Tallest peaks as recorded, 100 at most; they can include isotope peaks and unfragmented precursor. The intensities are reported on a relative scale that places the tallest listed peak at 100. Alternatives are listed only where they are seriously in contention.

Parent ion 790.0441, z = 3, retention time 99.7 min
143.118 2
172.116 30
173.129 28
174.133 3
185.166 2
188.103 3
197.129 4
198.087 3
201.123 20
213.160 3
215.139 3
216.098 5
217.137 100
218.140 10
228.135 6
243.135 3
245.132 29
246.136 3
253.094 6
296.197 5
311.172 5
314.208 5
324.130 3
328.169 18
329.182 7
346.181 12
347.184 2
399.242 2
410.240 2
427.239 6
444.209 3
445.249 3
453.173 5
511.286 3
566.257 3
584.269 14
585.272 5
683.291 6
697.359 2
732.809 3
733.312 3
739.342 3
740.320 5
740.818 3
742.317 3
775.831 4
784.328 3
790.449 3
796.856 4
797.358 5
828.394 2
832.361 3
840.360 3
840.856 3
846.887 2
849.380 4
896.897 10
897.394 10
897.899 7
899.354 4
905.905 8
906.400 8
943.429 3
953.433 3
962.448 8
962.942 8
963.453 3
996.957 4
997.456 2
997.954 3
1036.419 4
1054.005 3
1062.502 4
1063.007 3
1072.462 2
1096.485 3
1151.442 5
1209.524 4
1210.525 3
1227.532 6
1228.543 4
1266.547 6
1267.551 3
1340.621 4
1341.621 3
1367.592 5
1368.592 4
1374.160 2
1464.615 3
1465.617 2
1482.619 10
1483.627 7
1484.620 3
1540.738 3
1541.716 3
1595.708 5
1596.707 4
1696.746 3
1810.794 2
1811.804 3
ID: MITVLNTIDTGHEDMIHDAEL (0.99)
Calculated monoisotopic mass: 2367.1086 Da | Precursor error: +0.8 ppm | Share of listed intensity explained: 77% | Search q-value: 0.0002 | Neutral mass: 2367.110 Da | Order taken from the database: M1-I2, H17-L21
Interpreted peaks:
ion	m/z
TV-CO internal	173.13
TV-CO internal 13C	174.13
VL-CO internal	185.17
NT-CO internal	188.10
IT-H2O internal	197.13
NT-H2O internal	198.09
TV internal	201.12
VL internal	213.16
IT internal	215.14
NT internal	216.10
a2	217.14
a2 13C	218.14
LN internal	228.14
y2-H2O	243.14
b2	245.13
b2 13C	246.14
HD internal	253.09
ITV-H2O internal	296.20
LNT-H2O internal	311.17
ITV internal	314.21
GHE internal	324.13
b3-H2O	328.17
LNT internal	329.18
b3	346.18
b3 13C	347.18
b4-H2O	427.24
NTID internal	444.21
b4	445.25
HDAE internal	453.17
y5-H2O	566.26
y5	584.27
y5 13C	585.27
y6	697.36
y13-H2O++	732.81
y13-H2O++ 13C	733.31
y7	828.39
y16-H2O++	896.90
y16-H2O++ 13C	897.39
y16-H2O++ 13C2	897.90
y16++	905.91
y16++ 13C	906.40
y8	943.43
y17-H2O++	953.43
y17++	962.45
y17++ 13C	962.94
y19++	1062.50
y19++ 13C	1063.01
y9	1072.46
y10	1209.52
y10 13C	1210.53
y11	1266.55
y11 13C	1267.55
y12	1367.59
y12 13C	1368.59
y13-H2O	1464.62
y13-H2O 13C	1465.62
y13	1482.62
y13 13C	1483.63
y13 13C2	1484.62
b14	1540.74
y14	1595.71
y14 13C	1596.71
y15	1696.75
y16	1810.79
y16 13C	1811.80

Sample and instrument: Biological source: Trichoplusia ni. The sample: strain: High Five cells; material: purified recombinant human UBR4/KCMF1/CALM1 complex with copurified insect proteins; extract: HisTrap affinity and size-exclusion purification. The protein sample was treated with Asp-N for digestion. Instrument and fragmentation method: Orbitrap Exploris 480, HCD.